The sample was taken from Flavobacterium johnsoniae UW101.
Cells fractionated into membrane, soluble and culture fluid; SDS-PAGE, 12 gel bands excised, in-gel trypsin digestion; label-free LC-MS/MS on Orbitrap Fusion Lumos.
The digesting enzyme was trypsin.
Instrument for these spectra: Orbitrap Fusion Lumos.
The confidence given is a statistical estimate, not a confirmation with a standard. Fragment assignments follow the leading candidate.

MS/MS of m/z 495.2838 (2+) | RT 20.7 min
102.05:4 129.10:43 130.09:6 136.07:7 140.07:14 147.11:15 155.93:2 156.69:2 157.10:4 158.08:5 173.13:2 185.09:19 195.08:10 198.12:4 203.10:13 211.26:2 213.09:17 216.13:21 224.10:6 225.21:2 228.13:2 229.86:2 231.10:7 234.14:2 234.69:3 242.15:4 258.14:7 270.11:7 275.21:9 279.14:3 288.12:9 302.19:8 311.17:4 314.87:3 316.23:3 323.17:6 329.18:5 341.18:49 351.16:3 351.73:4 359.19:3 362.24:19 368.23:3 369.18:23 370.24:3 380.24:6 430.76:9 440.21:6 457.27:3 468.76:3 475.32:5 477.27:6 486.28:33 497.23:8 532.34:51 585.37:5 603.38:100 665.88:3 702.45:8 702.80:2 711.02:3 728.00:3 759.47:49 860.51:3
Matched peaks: y1 (147.11); y2 (275.21); y3 (362.24); y4 (475.32); y5 (532.34); y6 (603.38); y6²⁺ (302.19); y7 (702.45); y7²⁺ (351.73); y8 (759.47); y8²⁺ (380.24); y9 (860.51); y9²⁺ (430.76); b2 (231.10); b3 (288.12); y1-H2O (129.10); y1-NH3 (130.09); y6-H2O (585.37); b2-H2O (213.09); b3-H2O (270.11); b4-H2O (369.18); b5-H2O (440.21); b6-H2O (497.23); a1 (102.05); a2 (203.10); prec-H2O²⁺ (486.28); int(GV) (157.10); int(SK-H2O) (198.12); int(SK) (216.13); int(GVA) (228.13); int(AGL) (242.15); int(TGV) (258.14); int(TGVA) (329.18)
Putative peptide: ETGVAGLSKK (0.99)
Modifications: none; Elemental formula: C42H76N12O15; Precursor error: -2.3 ppm; Matched intensity: 74%; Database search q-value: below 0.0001; Source protein: Aminopeptidase N (Fjoh_1551, A5FJN6); Protein's organism: Flavobacterium johnsoniae; Observed mass: 988.553 Da